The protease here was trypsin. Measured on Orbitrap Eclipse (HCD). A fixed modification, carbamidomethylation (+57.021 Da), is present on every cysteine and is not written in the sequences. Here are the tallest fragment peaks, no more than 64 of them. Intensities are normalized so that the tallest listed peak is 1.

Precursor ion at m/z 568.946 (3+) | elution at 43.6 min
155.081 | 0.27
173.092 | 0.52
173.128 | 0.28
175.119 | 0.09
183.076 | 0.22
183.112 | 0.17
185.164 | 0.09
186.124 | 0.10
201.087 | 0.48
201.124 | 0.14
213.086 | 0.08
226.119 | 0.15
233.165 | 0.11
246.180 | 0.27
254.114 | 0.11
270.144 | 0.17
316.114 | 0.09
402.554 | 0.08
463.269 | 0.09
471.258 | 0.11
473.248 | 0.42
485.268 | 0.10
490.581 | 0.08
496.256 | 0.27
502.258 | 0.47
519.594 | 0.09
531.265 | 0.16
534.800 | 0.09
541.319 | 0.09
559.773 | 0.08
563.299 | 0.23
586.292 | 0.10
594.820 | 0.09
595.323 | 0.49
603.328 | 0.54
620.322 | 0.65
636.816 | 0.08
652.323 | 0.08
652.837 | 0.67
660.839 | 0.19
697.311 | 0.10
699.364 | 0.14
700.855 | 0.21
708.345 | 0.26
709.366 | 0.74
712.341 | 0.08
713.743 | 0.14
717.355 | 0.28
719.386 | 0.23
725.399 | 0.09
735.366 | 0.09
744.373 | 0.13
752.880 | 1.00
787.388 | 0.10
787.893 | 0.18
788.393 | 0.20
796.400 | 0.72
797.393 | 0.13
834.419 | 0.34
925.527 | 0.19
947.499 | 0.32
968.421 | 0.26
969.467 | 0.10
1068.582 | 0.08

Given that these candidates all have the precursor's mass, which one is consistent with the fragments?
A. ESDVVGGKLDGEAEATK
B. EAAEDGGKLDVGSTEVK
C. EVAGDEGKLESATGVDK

Answer: B
b and y ions matched: 1 for A, 12 for B and 1 for C.

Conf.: 0.99
Labelled peaks: 246.180: y(2) +VK, 563.299: y(5) +STE, 620.322: y(6) +G, 719.386: y(7) +V, 834.419: y(8) +D, 947.499: y(9) +L, 595.323: y(12)^2 +GGK, 652.837: y(13)^2 +D, 717.355: y(14)^2 +E, 752.880: y(15)^2 +A, 788.393: y(16)^2 +A, 201.087: b(2) +EA, 708.345: y(14)-H2O^2, 183.076: b(2)-H2O, 254.114: b(3)-H2O, 968.421: b(10)-H2O, 173.092: a(2), 186.124: internal GK, 316.114: internal AED